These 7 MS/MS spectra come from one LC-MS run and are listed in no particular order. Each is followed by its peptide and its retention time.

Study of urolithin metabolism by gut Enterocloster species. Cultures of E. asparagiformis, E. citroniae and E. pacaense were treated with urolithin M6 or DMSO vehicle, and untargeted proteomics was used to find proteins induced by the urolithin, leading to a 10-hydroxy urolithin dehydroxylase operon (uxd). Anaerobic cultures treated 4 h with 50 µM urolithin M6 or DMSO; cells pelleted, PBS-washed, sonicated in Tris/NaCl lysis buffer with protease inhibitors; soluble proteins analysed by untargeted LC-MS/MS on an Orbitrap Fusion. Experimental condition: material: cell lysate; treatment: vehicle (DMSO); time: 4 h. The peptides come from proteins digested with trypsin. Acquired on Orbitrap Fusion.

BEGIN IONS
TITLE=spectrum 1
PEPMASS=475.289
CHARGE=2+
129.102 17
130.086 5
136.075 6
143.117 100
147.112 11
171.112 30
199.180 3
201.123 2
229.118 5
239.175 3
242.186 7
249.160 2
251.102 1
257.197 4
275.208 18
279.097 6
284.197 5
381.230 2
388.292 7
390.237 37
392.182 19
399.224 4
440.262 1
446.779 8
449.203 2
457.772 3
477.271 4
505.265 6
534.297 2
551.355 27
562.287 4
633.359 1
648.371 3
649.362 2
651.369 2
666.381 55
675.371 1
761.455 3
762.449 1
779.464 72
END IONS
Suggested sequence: GLLDYLKK 0.99
Fragment annotation: 129.102 -> y1-H2O+ | 130.086 -> y1-NH3+ | 136.075 -> Y immonium | 143.117 -> a2+ | 147.112 -> y1+ | 171.112 -> b2+ | 201.123 -> internal-LD-CO | 229.118 -> internal-LD | 242.186 -> internal-LK | 251.102 -> internal-DY-CO | 257.197 -> y2-H2O+ | 275.208 -> y2+ | 279.097 -> internal-DY | 284.197 -> b3+ | 381.230 -> y6-H2O++ | 388.292 -> y3+ | 390.237 -> y6++ | 392.182 -> internal-LDY | 399.224 -> b4+ | 446.779 -> y7++ | 505.265 -> internal-LLDY | 551.355 -> y4+ | 562.287 -> b5+ | 648.371 -> y5-H2O+ | 666.381 -> y5+ | 675.371 -> b6+ | 761.455 -> y6-H2O+ | 779.464 -> y6+
Elution time: 94.2 minutes

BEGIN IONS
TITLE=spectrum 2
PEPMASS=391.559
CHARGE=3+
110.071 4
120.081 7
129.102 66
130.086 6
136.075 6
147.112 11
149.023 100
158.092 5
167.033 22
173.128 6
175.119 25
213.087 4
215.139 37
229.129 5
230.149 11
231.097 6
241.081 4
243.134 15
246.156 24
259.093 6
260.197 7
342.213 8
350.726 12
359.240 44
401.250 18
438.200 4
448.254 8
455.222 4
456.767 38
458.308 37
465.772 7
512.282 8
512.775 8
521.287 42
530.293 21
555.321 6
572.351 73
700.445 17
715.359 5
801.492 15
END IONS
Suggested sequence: LEETKNVLAR 0.99
Fragment annotation: 158.092 -> y1-NH3+ | 175.119 -> y1+ | 213.087 -> internal-ET-H2O | 215.139 -> a2+ | 229.129 -> y2-NH3+ | 230.149 -> internal-TK | 231.097 -> internal-ET | 241.081 -> internal-EE-H2O | 243.134 -> b2+ | 246.156 -> y2+ | 259.093 -> internal-EE | 342.213 -> y3-NH3+ | 350.726 -> y6++ | 359.240 -> y3+ | 401.250 -> y7++ | 456.767 -> y8-H2O++ | 458.308 -> y4+ | 465.772 -> y8++ | 521.287 -> y9-H2O++ | 530.293 -> y9++ | 555.321 -> y5-NH3+ | 572.351 -> y5+ | 700.445 -> y6+ | 715.359 -> b6+ | 801.492 -> y7+
Elution time: 47.0 minutes

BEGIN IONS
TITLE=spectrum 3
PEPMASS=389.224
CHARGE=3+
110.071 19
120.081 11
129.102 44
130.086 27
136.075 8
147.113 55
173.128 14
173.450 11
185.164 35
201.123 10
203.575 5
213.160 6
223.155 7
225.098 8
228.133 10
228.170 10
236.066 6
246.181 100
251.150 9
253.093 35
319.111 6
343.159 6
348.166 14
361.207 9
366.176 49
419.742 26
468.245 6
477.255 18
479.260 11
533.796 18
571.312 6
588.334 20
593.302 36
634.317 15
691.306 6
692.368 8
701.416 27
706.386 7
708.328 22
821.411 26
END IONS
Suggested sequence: VLDHINLDVK 0.99
Fragment annotation: 110.071 -> H immonium | 129.102 -> y1-H2O+ | 130.086 -> y1-NH3+ | 147.113 -> y1+ | 185.164 -> a2+ | 213.160 -> b2+ | 223.155 -> internal-HI-CO | 225.098 -> internal-DH-CO | 228.133 -> internal-IN | 228.170 -> y2-H2O+ | 246.181 -> y2+ | 251.150 -> internal-HI | 253.093 -> internal-DH | 343.159 -> internal-NLD | 361.207 -> y3+ | 366.176 -> internal-LDH | 419.742 -> y7++ | 468.245 -> y8-H2O++ | 477.255 -> y8++ | 479.260 -> internal-LDHI | 533.796 -> y9++ | 571.312 -> y5-NH3+ | 588.334 -> y5+ | 692.368 -> b6+ | 701.416 -> y6+
Elution time: 75.7 minutes

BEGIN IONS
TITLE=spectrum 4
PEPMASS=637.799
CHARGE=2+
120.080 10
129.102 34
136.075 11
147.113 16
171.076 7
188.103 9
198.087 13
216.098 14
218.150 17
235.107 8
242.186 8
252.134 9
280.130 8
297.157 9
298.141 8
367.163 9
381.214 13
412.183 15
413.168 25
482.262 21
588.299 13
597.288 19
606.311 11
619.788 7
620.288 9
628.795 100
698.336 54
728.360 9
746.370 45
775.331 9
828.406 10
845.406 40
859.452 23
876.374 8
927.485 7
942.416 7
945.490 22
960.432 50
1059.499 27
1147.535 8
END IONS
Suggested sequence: QSVDFTDTYAK 0.99
Fragment annotation: 120.080 -> F immonium | 129.102 -> y1-H2O+ | 136.075 -> Y immonium | 147.113 -> y1+ | 188.103 -> a2+ | 198.087 -> b2-H2O+ | 216.098 -> b2+ | 218.150 -> y2+ | 235.107 -> internal-YA | 297.157 -> b3-H2O+ | 298.141 -> b3-NH3+ | 381.214 -> y3+ | 412.183 -> b4-H2O+ | 413.168 -> b4-NH3+ | 482.262 -> y4+ | 597.288 -> y5+ | 628.795 -> parent-H2O++ | 698.336 -> y6+ | 775.331 -> b7-H2O+ | 845.406 -> y7+ | 876.374 -> b8-H2O+ | 942.416 -> y8-H2O+ | 960.432 -> y8+ | 1059.499 -> y9+
Elution time: 72.2 minutes

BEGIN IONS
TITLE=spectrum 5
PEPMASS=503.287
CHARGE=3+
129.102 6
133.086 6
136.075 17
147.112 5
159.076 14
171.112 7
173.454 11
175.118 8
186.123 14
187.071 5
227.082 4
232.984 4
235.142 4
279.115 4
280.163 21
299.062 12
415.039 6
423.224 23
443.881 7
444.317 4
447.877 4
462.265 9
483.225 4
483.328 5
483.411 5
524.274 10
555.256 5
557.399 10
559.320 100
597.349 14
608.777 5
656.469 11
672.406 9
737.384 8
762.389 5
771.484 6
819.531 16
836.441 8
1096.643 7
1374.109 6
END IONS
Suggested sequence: NVTPPIDVLPSLSR 0.99
Fragment annotation: 175.118 -> y1+ | 186.123 -> a2+ | 280.163 -> y5++ | 423.224 -> internal-PPID | 462.265 -> y4+ | 559.320 -> y5+ | 597.349 -> y11++ | 672.406 -> y6+ | 737.384 -> b7+ | 771.484 -> y7+ | 836.441 -> b8+ | 1096.643 -> y10+
Elution time: 115.8 minutes

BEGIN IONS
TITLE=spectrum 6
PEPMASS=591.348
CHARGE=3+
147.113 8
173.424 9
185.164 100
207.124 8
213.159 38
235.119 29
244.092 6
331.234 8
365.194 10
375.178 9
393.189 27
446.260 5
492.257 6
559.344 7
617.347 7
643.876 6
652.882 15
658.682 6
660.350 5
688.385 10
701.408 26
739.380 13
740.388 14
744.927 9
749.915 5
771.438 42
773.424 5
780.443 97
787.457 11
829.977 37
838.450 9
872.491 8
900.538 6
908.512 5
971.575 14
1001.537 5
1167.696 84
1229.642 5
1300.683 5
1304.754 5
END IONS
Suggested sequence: IVASPHPVAIVEIDAIK 0.99
Fragment annotation: 147.113 -> y1+ | 185.164 -> a2+ | 207.124 -> internal-PH-CO | 213.159 -> b2+ | 235.119 -> internal-PH | 331.234 -> y3+ | 393.189 -> internal-ASPH | 446.260 -> y4+ | 559.344 -> y5+ | 643.876 -> y12-H2O++ | 652.882 -> y12++ | 688.385 -> y6+ | 701.408 -> y13++ | 744.927 -> y14++ | 771.438 -> y15-H2O++ | 780.443 -> y15++ | 787.457 -> y7+ | 829.977 -> y16++ | 872.491 -> b9+ | 900.538 -> y8+ | 971.575 -> y9+ | 1167.696 -> y11+ | 1304.754 -> y12+
Elution time: 99.0 minutes

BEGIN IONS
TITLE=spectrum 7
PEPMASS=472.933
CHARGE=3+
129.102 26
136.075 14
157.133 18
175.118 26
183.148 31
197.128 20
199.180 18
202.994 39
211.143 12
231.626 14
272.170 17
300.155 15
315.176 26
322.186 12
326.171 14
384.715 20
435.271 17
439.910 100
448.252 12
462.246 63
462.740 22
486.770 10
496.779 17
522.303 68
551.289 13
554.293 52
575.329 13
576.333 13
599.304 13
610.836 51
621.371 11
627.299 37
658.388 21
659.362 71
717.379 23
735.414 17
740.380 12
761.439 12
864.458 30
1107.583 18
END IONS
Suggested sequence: VPIDKENVSIFR 0.99
Fragment annotation: 175.118 -> y1+ | 183.148 -> internal-PI-CO | 197.128 -> b2+ | 211.143 -> internal-PI | 322.186 -> y2+ | 326.171 -> internal-PID | 435.271 -> y3+ | 439.910 -> y11+++ | 448.252 -> b8++ | 496.779 -> y8++ | 522.303 -> y4+ | 554.293 -> y9++ | 610.836 -> y10++ | 621.371 -> y5+ | 659.362 -> y11++ | 735.414 -> y6+ | 864.458 -> y7+ | 1107.583 -> y9+
Elution time: 79.7 minutes